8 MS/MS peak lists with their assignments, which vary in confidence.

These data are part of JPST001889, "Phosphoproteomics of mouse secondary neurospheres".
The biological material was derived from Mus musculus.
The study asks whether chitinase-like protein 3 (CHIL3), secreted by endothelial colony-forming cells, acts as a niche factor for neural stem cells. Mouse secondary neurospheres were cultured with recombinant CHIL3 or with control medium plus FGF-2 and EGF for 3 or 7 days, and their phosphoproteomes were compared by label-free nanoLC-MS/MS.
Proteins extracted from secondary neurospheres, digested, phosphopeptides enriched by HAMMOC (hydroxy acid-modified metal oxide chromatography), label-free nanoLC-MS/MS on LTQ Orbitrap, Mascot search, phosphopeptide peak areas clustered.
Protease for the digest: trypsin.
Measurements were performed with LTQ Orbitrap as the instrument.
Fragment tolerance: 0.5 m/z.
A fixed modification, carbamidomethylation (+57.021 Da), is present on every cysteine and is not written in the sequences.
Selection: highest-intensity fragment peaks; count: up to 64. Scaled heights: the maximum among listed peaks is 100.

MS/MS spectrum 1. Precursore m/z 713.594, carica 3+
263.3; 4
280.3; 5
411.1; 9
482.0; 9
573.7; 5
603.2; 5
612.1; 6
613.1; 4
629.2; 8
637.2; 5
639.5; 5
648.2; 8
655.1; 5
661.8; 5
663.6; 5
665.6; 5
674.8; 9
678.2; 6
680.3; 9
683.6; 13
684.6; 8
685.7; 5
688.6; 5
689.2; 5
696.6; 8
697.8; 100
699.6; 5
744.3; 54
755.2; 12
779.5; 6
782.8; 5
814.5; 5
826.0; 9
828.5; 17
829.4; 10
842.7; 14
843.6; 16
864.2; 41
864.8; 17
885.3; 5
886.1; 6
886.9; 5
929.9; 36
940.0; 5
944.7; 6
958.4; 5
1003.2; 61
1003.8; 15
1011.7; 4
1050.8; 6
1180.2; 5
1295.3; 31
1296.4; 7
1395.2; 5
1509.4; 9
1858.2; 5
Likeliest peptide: Y[Phospho]FAESDEEEDVDFAMFN via the M+1 peak
How sure: 0.65
Other contenders: YFAES[Phospho]DEEEDVDFAMFN via the M+1 peak, 0.35
These differ only in where the modification sits.
Organism: Mus musculus
Identified fragments under the best match:
263.3; 4 = unassigned
280.3; 5 = unassigned
411.1; 9 = y3
482.0; 9 = y4
573.7; 5 = unassigned
603.2; 5 = unassigned
612.1; 6 = y5-NH3
613.1; 4 = unassigned
629.2; 8 = y5
637.2; 5 = unassigned
639.5; 5 = unassigned
648.2; 8 = b10++
655.1; 5 = unassigned
661.8; 5 = unassigned
663.6; 5 = unassigned
665.6; 5 = unassigned
674.8; 9 = unassigned
678.2; 6 = b5
680.3; 9 = unassigned
683.6; 13 = unassigned
684.6; 8 = unassigned
685.7; 5 = unassigned
688.6; 5 = b11-H2O++
689.2; 5 = unassigned
696.6; 8 = unassigned
697.8; 100 = b11++
699.6; 5 = unassigned
744.3; 54 = y6
755.2; 12 = b12++
779.5; 6 = unassigned
782.8; 5 = unassigned
814.5; 5 = unassigned
826.0; 9 = unassigned
828.5; 17 = b13++
829.4; 10 = unassigned
842.7; 14 = unassigned
843.6; 16 = y7
864.2; 41 = b14++
864.8; 17 = unassigned
885.3; 5 = unassigned
886.1; 6 = unassigned
886.9; 5 = unassigned
929.9; 36 = b15++
940.0; 5 = unassigned
944.7; 6 = unassigned
958.4; 5 = y8
1003.2; 61 = b16++
1003.8; 15 = unassigned
1011.7; 4 = unassigned
1050.8; 6 = unassigned
1180.2; 5 = b9
1295.3; 31 = b10
1296.4; 7 = b10 isotope
1395.2; 5 = unassigned
1509.4; 9 = b12
1858.2; 5 = unassigned

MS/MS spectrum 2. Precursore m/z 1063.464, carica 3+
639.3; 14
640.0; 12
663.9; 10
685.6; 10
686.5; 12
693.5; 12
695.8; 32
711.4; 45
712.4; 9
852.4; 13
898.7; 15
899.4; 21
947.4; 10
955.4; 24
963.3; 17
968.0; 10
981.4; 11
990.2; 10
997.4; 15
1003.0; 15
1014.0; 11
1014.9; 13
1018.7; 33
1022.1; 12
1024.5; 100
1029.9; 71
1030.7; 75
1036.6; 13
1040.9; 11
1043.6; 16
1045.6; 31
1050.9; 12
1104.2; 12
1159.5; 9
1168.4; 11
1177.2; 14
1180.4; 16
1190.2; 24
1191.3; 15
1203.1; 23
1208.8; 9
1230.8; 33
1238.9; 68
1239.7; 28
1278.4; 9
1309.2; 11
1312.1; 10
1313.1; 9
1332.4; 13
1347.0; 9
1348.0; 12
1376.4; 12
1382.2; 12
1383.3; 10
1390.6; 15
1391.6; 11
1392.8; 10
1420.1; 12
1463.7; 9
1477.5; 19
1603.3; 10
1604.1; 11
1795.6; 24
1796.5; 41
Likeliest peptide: GHTQTWPDTSS[Phospho]PEVM[Oxidation]QTQVES[Phospho]PLLQSK via the M+1 peak
How sure: 0.65
Other contenders: GHTQTWPDTS[Phospho]SPEVM[Oxidation]QTQVES[Phospho]PLLQSK via the M+1 peak, 0.25
These differ only in where the modification sits.
Organism: Mus musculus
Identified fragments under the best match:
639.3; 14 = b12-H3PO4++
640.0; 12 = unassigned
663.9; 10 = unassigned
685.6; 10 = y6
686.5; 12 = unassigned
693.5; 12 = unassigned
695.8; 32 = unassigned
711.4; 45 = b6
712.4; 9 = b6 isotope
852.4; 13 = y7
898.7; 15 = unassigned
899.4; 21 = unassigned
947.4; 10 = unassigned
955.4; 24 = y16++
963.3; 17 = unassigned
968.0; 10 = unassigned
981.4; 11 = y8 or b17-H2O++
990.2; 10 = y17-H3PO4++ or b17++
997.4; 15 = unassigned
1003.0; 15 = unassigned
1014.0; 11 = unassigned
1014.9; 13 = unassigned
1018.7; 33 = unassigned
1022.1; 12 = unassigned
1024.5; 100 = b9
1029.9; 71 = unassigned
1030.7; 75 = precursor-H3PO4+++
1036.6; 13 = unassigned
1040.9; 11 = unassigned
1043.6; 16 = unassigned
1045.6; 31 = b18-H2O++
1050.9; 12 = unassigned
1104.2; 12 = b19++
1159.5; 9 = b20-H2O++
1168.4; 11 = b20++
1177.2; 14 = unassigned
1180.4; 16 = b11-H3PO4
1190.2; 24 = unassigned
1191.3; 15 = unassigned
1203.1; 23 = b21-H3PO4++
1208.8; 9 = y10
1230.8; 33 = unassigned
1238.9; 68 = y21++
1239.7; 28 = unassigned
1278.4; 9 = b11
1309.2; 11 = unassigned
1312.1; 10 = unassigned
1313.1; 9 = unassigned
1332.4; 13 = y22++
1347.0; 9 = unassigned
1348.0; 12 = unassigned
1376.4; 12 = unassigned
1382.2; 12 = unassigned
1383.3; 10 = unassigned
1390.6; 15 = unassigned
1391.6; 11 = unassigned
1392.8; 10 = unassigned
1420.1; 12 = unassigned
1463.7; 9 = unassigned
1477.5; 19 = b25++
1603.3; 10 = unassigned
1604.1; 11 = unassigned
1795.6; 24 = unassigned
1796.5; 41 = unassigned

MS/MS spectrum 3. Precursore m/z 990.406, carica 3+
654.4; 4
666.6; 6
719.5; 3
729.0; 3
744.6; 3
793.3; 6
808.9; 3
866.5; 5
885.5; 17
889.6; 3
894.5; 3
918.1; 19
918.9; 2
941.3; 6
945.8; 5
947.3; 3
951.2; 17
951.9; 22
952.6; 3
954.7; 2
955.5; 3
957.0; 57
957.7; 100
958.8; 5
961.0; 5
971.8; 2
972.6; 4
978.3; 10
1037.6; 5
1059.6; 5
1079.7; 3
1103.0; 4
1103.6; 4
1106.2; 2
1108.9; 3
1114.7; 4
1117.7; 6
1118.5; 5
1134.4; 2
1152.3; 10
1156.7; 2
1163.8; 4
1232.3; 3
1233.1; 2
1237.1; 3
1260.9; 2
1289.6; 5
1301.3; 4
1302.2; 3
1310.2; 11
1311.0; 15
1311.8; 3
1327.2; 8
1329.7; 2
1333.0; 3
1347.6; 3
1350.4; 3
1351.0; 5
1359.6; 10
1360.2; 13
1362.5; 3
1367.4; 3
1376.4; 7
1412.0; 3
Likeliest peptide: HIVSNDSSDS[Phospho]DDEAQGPKGTENEEAEK via the M+1 peak
How sure: 0.60
Other contenders: HIVSNDSS[Phospho]DSDDEAQGPKGTENEEAEK via the M+1 peak, 0.25; HIVSNDS[Phospho]SDSDDEAQGPKGTENEEAEK via the M+1 peak, 0.05
These differ only in where the modification sits.
Organism: Mus musculus
Identified fragments under the best match:
654.4; 4 = unassigned
666.6; 6 = unassigned
719.5; 3 = unassigned
729.0; 3 = unassigned
744.6; 3 = unassigned
793.3; 6 = unassigned
808.9; 3 = y15++
866.5; 5 = y16++
885.5; 17 = unassigned
889.6; 3 = unassigned
894.5; 3 = unassigned
918.1; 19 = b17++
918.9; 2 = unassigned
941.3; 6 = unassigned
945.8; 5 = unassigned
947.3; 3 = unassigned
951.2; 17 = unassigned
951.9; 22 = unassigned
952.6; 3 = unassigned
954.7; 2 = unassigned
955.5; 3 = b9
957.0; 57 = unassigned
957.7; 100 = precursor-H3PO4+++
958.8; 5 = unassigned
961.0; 5 = unassigned
971.8; 2 = unassigned
972.6; 4 = unassigned
978.3; 10 = unassigned
1037.6; 5 = unassigned
1059.6; 5 = unassigned
1079.7; 3 = unassigned
1103.0; 4 = unassigned
1103.6; 4 = unassigned
1106.2; 2 = unassigned
1108.9; 3 = unassigned
1114.7; 4 = unassigned
1117.7; 6 = unassigned
1118.5; 5 = unassigned
1134.4; 2 = y10
1152.3; 10 = y21++
1156.7; 2 = unassigned
1163.8; 4 = unassigned
1232.3; 3 = unassigned
1233.1; 2 = unassigned
1237.1; 3 = unassigned
1260.9; 2 = unassigned
1289.6; 5 = unassigned
1301.3; 4 = unassigned
1302.2; 3 = unassigned
1310.2; 11 = y24++
1311.0; 15 = unassigned
1311.8; 3 = unassigned
1327.2; 8 = unassigned
1329.7; 2 = unassigned
1333.0; 3 = unassigned
1347.6; 3 = unassigned
1350.4; 3 = unassigned
1351.0; 5 = unassigned
1359.6; 10 = y25++
1360.2; 13 = unassigned
1362.5; 3 = b26-H3PO4++
1367.4; 3 = unassigned
1376.4; 7 = unassigned
1412.0; 3 = unassigned

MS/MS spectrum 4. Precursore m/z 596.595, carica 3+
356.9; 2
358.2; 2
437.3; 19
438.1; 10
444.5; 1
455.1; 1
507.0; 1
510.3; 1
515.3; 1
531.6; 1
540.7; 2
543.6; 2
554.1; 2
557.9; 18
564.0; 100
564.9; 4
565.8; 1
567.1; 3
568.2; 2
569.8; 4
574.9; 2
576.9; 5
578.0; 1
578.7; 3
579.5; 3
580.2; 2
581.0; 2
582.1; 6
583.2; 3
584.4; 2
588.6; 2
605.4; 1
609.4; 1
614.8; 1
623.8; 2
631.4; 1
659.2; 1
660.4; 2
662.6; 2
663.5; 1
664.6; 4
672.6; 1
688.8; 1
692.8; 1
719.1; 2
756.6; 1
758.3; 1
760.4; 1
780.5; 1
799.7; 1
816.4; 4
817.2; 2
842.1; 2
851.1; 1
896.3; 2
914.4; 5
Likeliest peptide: ARTDS[Phospho]TSDGRPAWMR via the M+1 peak
How sure: 0.50
Other contenders: ARTDSTS[Phospho]DGRPAWMR via the M+1 peak, 0.20; ARTDST[Phospho]SDGRPAWMR via the M+1 peak, 0.10; ART[Phospho]DSTSDGRPAWMR via the M+1 peak, 0.05
These differ only in where the modification sits.
Organism: Mus musculus
Identified fragments under the best match:
356.9; 2 = unassigned
358.2; 2 = unassigned
437.3; 19 = y7++ or b9-H3PO4++
438.1; 10 = unassigned
444.5; 1 = unassigned
455.1; 1 = unassigned
507.0; 1 = unassigned
510.3; 1 = unassigned
515.3; 1 = unassigned
531.6; 1 = unassigned
540.7; 2 = unassigned
543.6; 2 = unassigned
554.1; 2 = unassigned
557.9; 18 = unassigned
564.0; 100 = precursor-H3PO4+++
564.9; 4 = unassigned
565.8; 1 = unassigned
567.1; 3 = unassigned
568.2; 2 = unassigned
569.8; 4 = unassigned
574.9; 2 = unassigned
576.9; 5 = unassigned
578.0; 1 = unassigned
578.7; 3 = unassigned
579.5; 3 = unassigned
580.2; 2 = unassigned
581.0; 2 = unassigned
582.1; 6 = unassigned
583.2; 3 = unassigned
584.4; 2 = unassigned
588.6; 2 = unassigned
605.4; 1 = unassigned
609.4; 1 = unassigned
614.8; 1 = unassigned
623.8; 2 = unassigned
631.4; 1 = unassigned
659.2; 1 = unassigned
660.4; 2 = unassigned
662.6; 2 = unassigned
663.5; 1 = unassigned
664.6; 4 = unassigned
672.6; 1 = unassigned
688.8; 1 = unassigned
692.8; 1 = unassigned
719.1; 2 = unassigned
756.6; 1 = unassigned
758.3; 1 = unassigned
760.4; 1 = unassigned
780.5; 1 = unassigned
799.7; 1 = unassigned
816.4; 4 = unassigned
817.2; 2 = unassigned
842.1; 2 = unassigned
851.1; 1 = unassigned
896.3; 2 = unassigned
914.4; 5 = b8

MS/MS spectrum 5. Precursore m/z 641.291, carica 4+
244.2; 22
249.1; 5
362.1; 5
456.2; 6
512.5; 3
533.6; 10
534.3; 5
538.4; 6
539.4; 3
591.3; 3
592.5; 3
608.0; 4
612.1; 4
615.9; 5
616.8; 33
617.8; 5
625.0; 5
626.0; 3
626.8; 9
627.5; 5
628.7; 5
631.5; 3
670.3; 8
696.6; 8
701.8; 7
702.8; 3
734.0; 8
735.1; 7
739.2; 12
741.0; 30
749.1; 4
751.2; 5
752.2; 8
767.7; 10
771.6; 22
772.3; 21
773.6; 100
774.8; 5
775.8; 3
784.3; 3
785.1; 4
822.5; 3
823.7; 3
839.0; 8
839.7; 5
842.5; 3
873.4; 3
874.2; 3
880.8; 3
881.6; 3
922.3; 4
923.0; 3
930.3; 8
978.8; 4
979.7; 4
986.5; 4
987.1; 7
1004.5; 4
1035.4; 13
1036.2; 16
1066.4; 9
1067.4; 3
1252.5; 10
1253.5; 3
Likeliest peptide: TM[Oxidation]IIS[Phospho]PERLDPFADGGKT[Phospho]PDPK via the M+1 peak
How sure: 0.98
Other contenders: none found
Modifications: oxidation on M2, phosphorylation on S5 and phosphorylation on T18 | Theoretical neutral mass: 2560.1322 Da | Organism: Mus musculus
Identified fragments:
244.2; 22 = y2
249.1; 5 = b2
362.1; 5 = b3
456.2; 6 = y4
512.5; 3 = unassigned
533.6; 10 = y10++
534.3; 5 = unassigned
538.4; 6 = unassigned
539.4; 3 = unassigned
591.3; 3 = unassigned
592.5; 3 = unassigned
608.0; 4 = unassigned
612.1; 4 = unassigned
615.9; 5 = unassigned
616.8; 33 = precursor-H3PO4++++
617.8; 5 = unassigned
625.0; 5 = unassigned
626.0; 3 = unassigned
626.8; 9 = b10++ or b11-H3PO4++
627.5; 5 = unassigned
628.7; 5 = unassigned
631.5; 3 = unassigned
670.3; 8 = unassigned
696.6; 8 = unassigned
701.8; 7 = unassigned
702.8; 3 = unassigned
734.0; 8 = y19+++
735.1; 7 = unassigned
739.2; 12 = b6
741.0; 30 = b20-H3PO4+++
749.1; 4 = unassigned
751.2; 5 = unassigned
752.2; 8 = unassigned
767.7; 10 = unassigned
771.6; 22 = y20+++
772.3; 21 = unassigned
773.6; 100 = b20+++
774.8; 5 = unassigned
775.8; 3 = unassigned
784.3; 3 = b13++
785.1; 4 = unassigned
822.5; 3 = y7
823.7; 3 = unassigned
839.0; 8 = unassigned
839.7; 5 = unassigned
842.5; 3 = unassigned
873.4; 3 = unassigned
874.2; 3 = unassigned
880.8; 3 = unassigned
881.6; 3 = unassigned
922.3; 4 = unassigned
923.0; 3 = unassigned
930.3; 8 = unassigned
978.8; 4 = unassigned
979.7; 4 = unassigned
986.5; 4 = unassigned
987.1; 7 = unassigned
1004.5; 4 = b18-H3PO4++
1035.4; 13 = y18-NH3++ or y18-H2O++
1036.2; 16 = unassigned
1066.4; 9 = unassigned
1067.4; 3 = unassigned
1252.5; 10 = b10
1253.5; 3 = b10 isotope

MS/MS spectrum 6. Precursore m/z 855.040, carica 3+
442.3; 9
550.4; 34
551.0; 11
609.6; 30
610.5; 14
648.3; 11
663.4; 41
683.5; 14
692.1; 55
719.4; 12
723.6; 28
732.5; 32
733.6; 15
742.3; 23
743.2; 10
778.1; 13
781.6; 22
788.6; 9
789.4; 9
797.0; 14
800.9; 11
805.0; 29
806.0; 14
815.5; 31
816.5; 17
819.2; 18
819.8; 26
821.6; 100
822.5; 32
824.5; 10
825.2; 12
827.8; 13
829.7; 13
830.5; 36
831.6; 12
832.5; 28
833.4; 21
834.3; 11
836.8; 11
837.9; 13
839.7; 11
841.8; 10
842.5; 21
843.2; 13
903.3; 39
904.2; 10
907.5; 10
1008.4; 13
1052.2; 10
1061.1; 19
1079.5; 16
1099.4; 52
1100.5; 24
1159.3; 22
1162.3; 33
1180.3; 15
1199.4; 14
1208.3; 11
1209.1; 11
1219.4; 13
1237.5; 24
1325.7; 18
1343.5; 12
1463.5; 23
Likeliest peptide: AHSS[Phospho]GGAACEATGPEPVATCEPVVK via the M+1 peak
How sure: 0.50
Other contenders: AHS[Phospho]SGGAACEATGPEPVATCEPVVK via the M+1 peak, 0.50
These differ only in where the modification sits.
Organism: Mus musculus
Identified fragments under the best match:
442.3; 9 = y4
550.4; 34 = y10++ or b7-H3PO4
551.0; 11 = unassigned
609.6; 30 = unassigned
610.5; 14 = unassigned
648.3; 11 = b7
663.4; 41 = y12++
683.5; 14 = b15-H3PO4++ or y13-NH3++
692.1; 55 = y13++
719.4; 12 = b8
723.6; 28 = unassigned
732.5; 32 = b15++
733.6; 15 = unassigned
742.3; 23 = y14++
743.2; 10 = unassigned
778.1; 13 = y15++
781.6; 22 = b17-H3PO4++
788.6; 9 = unassigned
789.4; 9 = unassigned
797.0; 14 = unassigned
800.9; 11 = unassigned
805.0; 29 = unassigned
806.0; 14 = unassigned
815.5; 31 = unassigned
816.5; 17 = unassigned
819.2; 18 = unassigned
819.8; 26 = unassigned
821.6; 100 = unassigned
822.5; 32 = unassigned
824.5; 10 = unassigned
825.2; 12 = unassigned
827.8; 13 = unassigned
829.7; 13 = unassigned
830.5; 36 = b17++
831.6; 12 = unassigned
832.5; 28 = y7
833.4; 21 = unassigned
834.3; 11 = unassigned
836.8; 11 = unassigned
837.9; 13 = unassigned
839.7; 11 = unassigned
841.8; 10 = unassigned
842.5; 21 = y16++
843.2; 13 = unassigned
903.3; 39 = y8
904.2; 10 = y8 isotope
907.5; 10 = b19-H2O++
1008.4; 13 = b10
1052.2; 10 = unassigned
1061.1; 19 = b21++
1079.5; 16 = b11
1099.4; 52 = y10
1100.5; 24 = y10 isotope
1159.3; 22 = b23++ or b24-H3PO4++
1162.3; 33 = unassigned
1180.3; 15 = b12
1199.4; 14 = unassigned
1208.3; 11 = unassigned
1209.1; 11 = unassigned
1219.4; 13 = b13-H2O
1237.5; 24 = unassigned
1325.7; 18 = y12
1343.5; 12 = unassigned
1463.5; 23 = b15

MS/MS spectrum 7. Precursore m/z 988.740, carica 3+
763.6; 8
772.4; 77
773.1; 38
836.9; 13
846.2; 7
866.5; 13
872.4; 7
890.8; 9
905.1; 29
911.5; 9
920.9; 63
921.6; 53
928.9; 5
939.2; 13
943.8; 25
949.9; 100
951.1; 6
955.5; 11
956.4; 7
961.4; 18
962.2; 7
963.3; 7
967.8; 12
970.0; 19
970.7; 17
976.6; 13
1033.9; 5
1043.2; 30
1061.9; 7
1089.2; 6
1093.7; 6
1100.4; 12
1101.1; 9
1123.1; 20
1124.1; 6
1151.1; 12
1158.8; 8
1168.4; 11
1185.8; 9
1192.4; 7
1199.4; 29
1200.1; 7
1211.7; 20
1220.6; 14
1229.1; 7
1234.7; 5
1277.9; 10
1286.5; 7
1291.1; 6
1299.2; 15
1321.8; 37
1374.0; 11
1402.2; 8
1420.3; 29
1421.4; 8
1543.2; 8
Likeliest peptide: SYASSS[Phospho]TDEDPAEPEDLEHFEETVAK via the M+1 peak
How sure: 0.55
Other contenders: SYASS[Phospho]STDEDPAEPEDLEHFEETVAK via the M+1 peak, 0.20; SYAS[Phospho]SSTDEDPAEPEDLEHFEETVAK via the M+1 peak, 0.05; SYASSST[Phospho]DEDPAEPEDLEHFEETVAK via the M+1 peak, 0.05
These differ only in where the modification sits.
Organism: Mus musculus
Identified fragments under the best match:
763.6; 8 = unassigned
772.4; 77 = y13++
773.1; 38 = unassigned
836.9; 13 = y14++
846.2; 7 = unassigned
866.5; 13 = unassigned
872.4; 7 = unassigned
890.8; 9 = unassigned
905.1; 29 = y24+++
911.5; 9 = unassigned
920.9; 63 = y16++
921.6; 53 = unassigned
928.9; 5 = b17-H2O++
939.2; 13 = unassigned
943.8; 25 = unassigned
949.9; 100 = unassigned
951.1; 6 = unassigned
955.5; 11 = unassigned
956.4; 7 = unassigned
961.4; 18 = unassigned
962.2; 7 = unassigned
963.3; 7 = unassigned
967.8; 12 = unassigned
970.0; 19 = unassigned
970.7; 17 = unassigned
976.6; 13 = unassigned
1033.9; 5 = y18-H2O++
1043.2; 30 = y18++
1061.9; 7 = b19-H2O++
1089.2; 6 = y9
1093.7; 6 = unassigned
1100.4; 12 = y19++
1101.1; 9 = unassigned
1123.1; 20 = b10
1124.1; 6 = b10 isotope
1151.1; 12 = y20++
1158.8; 8 = unassigned
1168.4; 11 = unassigned
1185.8; 9 = unassigned
1192.4; 7 = unassigned
1199.4; 29 = unassigned
1200.1; 7 = unassigned
1211.7; 20 = unassigned
1220.6; 14 = unassigned
1229.1; 7 = y22-H3PO4++
1234.7; 5 = y21++
1277.9; 10 = y22++
1286.5; 7 = unassigned
1291.1; 6 = b12
1299.2; 15 = unassigned
1321.8; 37 = y23++
1374.0; 11 = b24++
1402.2; 8 = unassigned
1420.3; 29 = b13
1421.4; 8 = b13 isotope
1543.2; 8 = unassigned

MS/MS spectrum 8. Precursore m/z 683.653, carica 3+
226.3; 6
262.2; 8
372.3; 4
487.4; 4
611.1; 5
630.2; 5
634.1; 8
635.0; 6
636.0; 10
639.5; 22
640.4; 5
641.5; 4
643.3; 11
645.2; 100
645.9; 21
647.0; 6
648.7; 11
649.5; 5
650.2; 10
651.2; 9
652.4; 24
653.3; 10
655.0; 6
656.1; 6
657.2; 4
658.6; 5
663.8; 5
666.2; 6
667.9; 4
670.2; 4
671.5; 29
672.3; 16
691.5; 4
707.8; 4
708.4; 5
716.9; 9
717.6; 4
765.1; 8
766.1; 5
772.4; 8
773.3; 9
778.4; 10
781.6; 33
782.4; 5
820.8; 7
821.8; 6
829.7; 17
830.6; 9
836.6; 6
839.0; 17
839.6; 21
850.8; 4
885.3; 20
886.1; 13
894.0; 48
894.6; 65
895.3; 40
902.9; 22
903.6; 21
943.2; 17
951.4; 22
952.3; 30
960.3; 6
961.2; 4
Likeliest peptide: EKQTEAT[Phospho]NALAEM[Oxidation]KYPK via the M+1 peak
How sure: 0.75
Other contenders: EKQTEATNALAEM[Oxidation]KY[Phospho]PK via the M+1 peak, 0.20
These differ only in where the modification sits.
Organism: Mus musculus
Identified fragments under the best match:
226.3; 6 = unassigned
262.2; 8 = unassigned
372.3; 4 = unassigned
487.4; 4 = b4
611.1; 5 = unassigned
630.2; 5 = unassigned
634.1; 8 = unassigned
635.0; 6 = unassigned
636.0; 10 = unassigned
639.5; 22 = unassigned
640.4; 5 = unassigned
641.5; 4 = unassigned
643.3; 11 = unassigned
645.2; 100 = unassigned
645.9; 21 = unassigned
647.0; 6 = unassigned
648.7; 11 = unassigned
649.5; 5 = unassigned
650.2; 10 = unassigned
651.2; 9 = unassigned
652.4; 24 = unassigned
653.3; 10 = unassigned
655.0; 6 = unassigned
656.1; 6 = unassigned
657.2; 4 = unassigned
658.6; 5 = unassigned
663.8; 5 = unassigned
666.2; 6 = unassigned
667.9; 4 = y12-H3PO4++
670.2; 4 = unassigned
671.5; 29 = unassigned
672.3; 16 = unassigned
691.5; 4 = unassigned
707.8; 4 = unassigned
708.4; 5 = unassigned
716.9; 9 = y12++
717.6; 4 = unassigned
765.1; 8 = unassigned
766.1; 5 = unassigned
772.4; 8 = unassigned
773.3; 9 = unassigned
778.4; 10 = unassigned
781.6; 33 = y13++
782.4; 5 = unassigned
820.8; 7 = unassigned
821.8; 6 = unassigned
829.7; 17 = unassigned
830.6; 9 = unassigned
836.6; 6 = unassigned
839.0; 17 = unassigned
839.6; 21 = unassigned
850.8; 4 = unassigned
885.3; 20 = unassigned
886.1; 13 = unassigned
894.0; 48 = b15-H2O++
894.6; 65 = unassigned
895.3; 40 = unassigned
902.9; 22 = b15++ or b16-H3PO4++
903.6; 21 = unassigned
943.2; 17 = unassigned
951.4; 22 = unassigned
952.3; 30 = unassigned
960.3; 6 = unassigned
961.2; 4 = unassigned